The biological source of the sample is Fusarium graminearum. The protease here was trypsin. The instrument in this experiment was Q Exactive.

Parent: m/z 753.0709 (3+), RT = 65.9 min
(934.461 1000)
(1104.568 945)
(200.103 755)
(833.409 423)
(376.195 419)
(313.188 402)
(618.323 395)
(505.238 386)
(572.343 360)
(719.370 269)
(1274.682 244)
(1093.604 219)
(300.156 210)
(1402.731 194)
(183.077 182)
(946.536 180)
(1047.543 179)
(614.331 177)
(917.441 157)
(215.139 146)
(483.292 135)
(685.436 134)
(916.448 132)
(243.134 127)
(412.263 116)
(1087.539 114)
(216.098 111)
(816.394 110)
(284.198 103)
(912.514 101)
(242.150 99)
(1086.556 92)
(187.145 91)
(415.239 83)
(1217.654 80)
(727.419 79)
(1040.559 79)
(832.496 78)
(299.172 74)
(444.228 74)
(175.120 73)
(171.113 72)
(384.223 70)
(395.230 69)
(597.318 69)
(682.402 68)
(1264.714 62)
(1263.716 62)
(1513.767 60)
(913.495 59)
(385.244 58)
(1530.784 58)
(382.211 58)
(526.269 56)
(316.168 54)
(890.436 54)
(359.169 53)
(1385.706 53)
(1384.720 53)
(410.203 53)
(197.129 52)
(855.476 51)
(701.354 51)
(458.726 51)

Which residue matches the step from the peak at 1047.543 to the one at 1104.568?
The residue matching the gap of 57.025 is glycine (G), residue mass 57.021.

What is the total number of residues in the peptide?
Length: 23 residues.

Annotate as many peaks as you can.
* 934.46 = y9+
* 1104.57 = y11+
* 200.10 = b2+
* 833.41 = y8+
* 376.20 = y4+
* 313.19 = b3+
* 618.32 = y6+
* 505.24 = y5+
* 719.37 = y7+
* 1274.68 = y13+
* 300.16 = int. LEG
* 1402.73 = y15+
* 183.08 = b2-NH3+
* 1047.54 = y10+
* 614.33 = b6+
* 917.44 = y9-NH3+
* 215.14 = int. IT
* 483.29 = b5+
* 916.45 = y9-H2O+
* 243.13 = int. LE
* 1087.54 = y11-NH3+
* 216.10 = int. TN
* 816.39 = y8-NH3+
* 284.20 = int. LVA
* 242.15 = int. QL
* 1086.56 = y11-H2O+
* 187.15 = int. IT-CO
* 415.24 = int. LVAM
* 1217.65 = y12+
* 727.42 = b7+
* 1040.56 = b11+
* 299.17 = int. LQG
* 444.23 = int. AMLQ
* 175.12 = y1+
* 171.11 = int. VA
* 395.23 = b4-NH3+
* 1513.77 = y16-NH3+
* 385.24 = int. LGIT
* 1530.78 = y16+
* 316.17 = int. AML
* 359.17 = y4-NH3+
* 1385.71 = y15-NH3+
* 1384.72 = y15-H2O+
* 197.13 = int. IT-H2O
* 855.48 = b8+
* 701.35 = y7-H2O+
* 458.73 = y9-H2O++

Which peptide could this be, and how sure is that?
AQLVAMLQGAGLGITNTLEGGSR
Posterior probability: 99%

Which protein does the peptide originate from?
Ribosomal protein YmL11, mitochondrial (FUG_LOCUS55406, A0A2H3FNG9, Gibberella zeae), residues 286 to 308.